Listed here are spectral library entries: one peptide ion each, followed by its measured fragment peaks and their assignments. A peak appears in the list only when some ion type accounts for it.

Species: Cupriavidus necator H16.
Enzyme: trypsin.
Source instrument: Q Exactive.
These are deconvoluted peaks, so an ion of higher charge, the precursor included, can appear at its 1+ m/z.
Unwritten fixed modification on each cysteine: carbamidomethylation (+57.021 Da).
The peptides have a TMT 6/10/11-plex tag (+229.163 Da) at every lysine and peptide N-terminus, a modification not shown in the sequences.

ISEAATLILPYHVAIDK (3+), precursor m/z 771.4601
110.072 86 Imm-H
136.077 15 Imm-Y
209.141 17 int. HV-28
230.171 58 cleaved tag
237.136 14 int. HV
301.131 7 int. YH
315.261 7 a1
343.256 14 b1
376.278 72 y1
398.185 27 int. PYH
491.305 29 y2
559.331 14 b3
604.388 31 y3
630.368 24 b4
675.426 100 y4
701.405 36 b5
774.496 48 y5
784.443 60 b6-18
802.453 79 b6
897.529 54 b7-18
911.555 36 y6
915.537 73 b7
1028.621 67 b8
1074.615 8 y7
1141.705 35 b9
1171.671 43 y8
1538.887 8 b12
Estimated probability: 0.99